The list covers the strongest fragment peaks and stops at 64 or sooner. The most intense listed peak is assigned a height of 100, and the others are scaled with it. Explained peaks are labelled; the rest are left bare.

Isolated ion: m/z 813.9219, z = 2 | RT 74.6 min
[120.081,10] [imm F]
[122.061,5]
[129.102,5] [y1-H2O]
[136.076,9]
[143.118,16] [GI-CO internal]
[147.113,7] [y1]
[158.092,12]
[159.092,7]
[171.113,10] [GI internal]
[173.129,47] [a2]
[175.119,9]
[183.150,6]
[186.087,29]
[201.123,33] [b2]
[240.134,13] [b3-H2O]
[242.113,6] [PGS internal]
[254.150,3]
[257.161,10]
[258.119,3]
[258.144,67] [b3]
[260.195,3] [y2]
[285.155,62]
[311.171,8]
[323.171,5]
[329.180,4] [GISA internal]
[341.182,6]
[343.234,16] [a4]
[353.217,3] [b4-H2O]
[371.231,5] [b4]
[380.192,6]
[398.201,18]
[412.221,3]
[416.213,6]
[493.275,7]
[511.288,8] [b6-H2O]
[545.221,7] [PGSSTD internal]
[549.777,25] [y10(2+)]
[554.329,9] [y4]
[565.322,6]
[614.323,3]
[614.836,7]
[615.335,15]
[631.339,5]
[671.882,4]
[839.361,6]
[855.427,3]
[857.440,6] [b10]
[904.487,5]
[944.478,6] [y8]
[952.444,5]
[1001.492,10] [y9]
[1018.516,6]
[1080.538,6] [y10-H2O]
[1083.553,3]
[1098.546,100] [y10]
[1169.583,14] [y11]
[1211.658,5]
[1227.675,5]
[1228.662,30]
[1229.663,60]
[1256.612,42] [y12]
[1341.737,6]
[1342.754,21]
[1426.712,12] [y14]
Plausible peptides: {"TVGISAPGSSTDFFLK": "99%"}
Chemical formula: C74H115N17O24 | Precursor error: -0.5 ppm | Explained intensity: 54% | Bond coverage: 11 of 15 | Source protein: Substrate-binding region of ABC-type glycine betaine transport system (Pden_4881, A1BBP7) | Order not fixed by the main ion series: T1-V2, T11-D12

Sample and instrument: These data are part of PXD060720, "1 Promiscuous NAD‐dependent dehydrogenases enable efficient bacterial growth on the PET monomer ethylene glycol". The sample derives from Paracoccus denitrificans SD1. Recorded for this sample: material: cells. The proteins were cleaved with trypsin. How were the spectra acquired? On Orbitrap Exploris 480, using HCD.